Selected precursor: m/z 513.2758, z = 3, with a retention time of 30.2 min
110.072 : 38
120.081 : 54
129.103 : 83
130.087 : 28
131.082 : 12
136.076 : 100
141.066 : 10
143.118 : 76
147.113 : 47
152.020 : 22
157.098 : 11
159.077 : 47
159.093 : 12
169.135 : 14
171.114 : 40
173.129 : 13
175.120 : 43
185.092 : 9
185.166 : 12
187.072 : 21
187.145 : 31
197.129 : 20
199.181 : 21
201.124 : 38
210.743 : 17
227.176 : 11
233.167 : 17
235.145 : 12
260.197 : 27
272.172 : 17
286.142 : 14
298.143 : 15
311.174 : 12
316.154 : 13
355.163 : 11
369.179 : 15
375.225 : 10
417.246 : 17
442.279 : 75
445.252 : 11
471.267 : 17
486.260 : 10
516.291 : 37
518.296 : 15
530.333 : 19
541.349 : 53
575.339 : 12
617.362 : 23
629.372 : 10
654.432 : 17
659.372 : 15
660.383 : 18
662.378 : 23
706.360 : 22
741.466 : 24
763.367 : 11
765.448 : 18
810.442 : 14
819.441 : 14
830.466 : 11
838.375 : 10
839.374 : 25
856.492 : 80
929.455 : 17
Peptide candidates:
1. YDKQIDLSTVDLK, 99%
Chemical formula: C68H112N16O24 | Precursor mass error: +1.3 ppm | Backbone bonds with an ion: 6 of 12 | From protein: Mesencephalic astrocyte-derived neurotrophic factor (MANF, P55145) | Taxon: Homo sapiens | Residues the ladder does not order: Y1-D6, T9-V10
Assigned peaks:
129.103  y1-H2O
130.087  y1-NH3
136.076  imm Y
147.113  y1
260.197  y2
316.154  b5-NH3++
375.225  y3
575.339  y5
662.378  y6
763.367  b6
Probably mixed in: AVDSLVPIGR, charge 2, m/z 513.80; its peaks: b2 171.114, y1 175.120, b3 286.142, y4 442.279, b5 486.260, y5 541.349, y6 654.432, y7 741.466, y8 856.492

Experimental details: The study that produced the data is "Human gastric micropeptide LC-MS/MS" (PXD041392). The sample was prepared from Homo sapiens. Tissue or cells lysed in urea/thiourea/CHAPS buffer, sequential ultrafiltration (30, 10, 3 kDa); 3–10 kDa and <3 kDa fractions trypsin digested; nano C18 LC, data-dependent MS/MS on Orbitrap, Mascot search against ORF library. The protein sample was treated with trypsin for digestion. The instrument in this experiment was Orbitrap Fusion Lumos.